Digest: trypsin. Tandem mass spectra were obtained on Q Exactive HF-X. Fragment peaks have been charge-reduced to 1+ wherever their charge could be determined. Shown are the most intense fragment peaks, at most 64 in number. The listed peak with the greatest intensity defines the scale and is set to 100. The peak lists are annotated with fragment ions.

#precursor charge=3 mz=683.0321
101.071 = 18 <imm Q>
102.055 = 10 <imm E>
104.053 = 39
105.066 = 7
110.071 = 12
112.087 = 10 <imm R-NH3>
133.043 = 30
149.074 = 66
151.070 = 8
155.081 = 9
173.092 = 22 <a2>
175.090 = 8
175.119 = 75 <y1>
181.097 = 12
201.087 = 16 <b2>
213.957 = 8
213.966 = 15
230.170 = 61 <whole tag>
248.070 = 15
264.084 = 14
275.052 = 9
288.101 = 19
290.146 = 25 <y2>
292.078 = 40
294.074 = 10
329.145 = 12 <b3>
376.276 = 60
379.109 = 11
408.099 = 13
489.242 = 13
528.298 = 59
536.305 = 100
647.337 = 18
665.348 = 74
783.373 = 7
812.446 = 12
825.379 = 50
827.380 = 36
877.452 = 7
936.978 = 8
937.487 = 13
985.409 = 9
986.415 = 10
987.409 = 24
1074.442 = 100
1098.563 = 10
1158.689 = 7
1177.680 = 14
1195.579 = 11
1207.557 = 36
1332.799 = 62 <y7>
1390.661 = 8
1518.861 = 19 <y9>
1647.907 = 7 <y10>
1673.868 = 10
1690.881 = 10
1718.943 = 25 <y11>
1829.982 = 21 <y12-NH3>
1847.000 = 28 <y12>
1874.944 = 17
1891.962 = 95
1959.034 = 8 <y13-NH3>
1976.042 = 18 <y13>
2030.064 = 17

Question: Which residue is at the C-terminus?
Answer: Arginine, symbol R.

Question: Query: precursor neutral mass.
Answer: The value is 2046.074 Da, the product of (m/z − 1.00728) and 3.

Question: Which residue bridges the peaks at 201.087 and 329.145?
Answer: Difference 128.058, in line with glutamine (Q) (residue mass 128.059).

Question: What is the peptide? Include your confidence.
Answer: AEQAEADK[TMT6plex]K[TMT6plex]QAEDR
How sure: 99%

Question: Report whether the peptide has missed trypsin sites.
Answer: 2 found, after K8 and K9.

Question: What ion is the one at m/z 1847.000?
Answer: At m/z 1847.000: y12, corresponding to the last 12 residues (QAEADKKQAEDR), charge 1+.